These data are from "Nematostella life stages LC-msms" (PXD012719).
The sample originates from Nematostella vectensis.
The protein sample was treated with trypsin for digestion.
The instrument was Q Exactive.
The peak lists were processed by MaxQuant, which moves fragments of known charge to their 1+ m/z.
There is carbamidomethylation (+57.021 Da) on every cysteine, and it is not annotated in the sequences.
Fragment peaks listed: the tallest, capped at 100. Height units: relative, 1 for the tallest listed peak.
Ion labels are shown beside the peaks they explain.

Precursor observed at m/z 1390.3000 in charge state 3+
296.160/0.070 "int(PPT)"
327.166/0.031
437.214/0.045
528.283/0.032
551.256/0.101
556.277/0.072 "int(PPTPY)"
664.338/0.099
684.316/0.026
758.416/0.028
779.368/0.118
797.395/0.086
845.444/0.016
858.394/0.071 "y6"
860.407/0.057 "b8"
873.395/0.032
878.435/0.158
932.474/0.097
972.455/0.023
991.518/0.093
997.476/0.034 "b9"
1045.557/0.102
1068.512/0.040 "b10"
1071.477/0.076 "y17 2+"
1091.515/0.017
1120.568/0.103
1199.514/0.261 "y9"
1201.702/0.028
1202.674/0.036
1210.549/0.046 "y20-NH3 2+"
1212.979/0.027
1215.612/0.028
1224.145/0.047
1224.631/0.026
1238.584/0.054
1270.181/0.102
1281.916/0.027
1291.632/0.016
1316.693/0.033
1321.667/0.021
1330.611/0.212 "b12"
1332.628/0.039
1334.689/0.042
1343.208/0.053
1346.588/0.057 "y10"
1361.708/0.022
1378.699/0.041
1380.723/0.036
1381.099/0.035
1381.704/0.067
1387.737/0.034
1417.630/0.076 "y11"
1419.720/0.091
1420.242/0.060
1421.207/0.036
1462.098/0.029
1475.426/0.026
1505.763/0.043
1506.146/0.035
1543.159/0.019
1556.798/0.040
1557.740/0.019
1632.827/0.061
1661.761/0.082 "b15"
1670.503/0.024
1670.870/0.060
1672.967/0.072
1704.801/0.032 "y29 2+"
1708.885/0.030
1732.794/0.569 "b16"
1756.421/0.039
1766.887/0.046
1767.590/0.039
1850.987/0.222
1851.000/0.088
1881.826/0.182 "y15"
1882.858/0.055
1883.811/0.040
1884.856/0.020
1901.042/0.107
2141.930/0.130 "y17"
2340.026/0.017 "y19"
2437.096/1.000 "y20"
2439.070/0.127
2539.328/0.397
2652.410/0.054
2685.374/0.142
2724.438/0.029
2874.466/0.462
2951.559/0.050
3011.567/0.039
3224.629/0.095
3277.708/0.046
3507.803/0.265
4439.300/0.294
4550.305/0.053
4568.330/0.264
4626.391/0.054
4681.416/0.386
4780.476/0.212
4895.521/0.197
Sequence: GNDEVFVVHAFDPYAAPPTPYPYGFAFPEDWEQHMK, probability 90%
Modifications: none
Theoretical neutral mass: 4167.8778 Da
Error: +0.1 ppm
Matched intensity: 32%
Bond coverage: 14 of 35
Species: Nematostella vectensis
Order not shown by the fragments: G1-V7, F11-D12, P13-A15, P18-T19, P20-Y21, P22-F25, P28-D30, W31-K36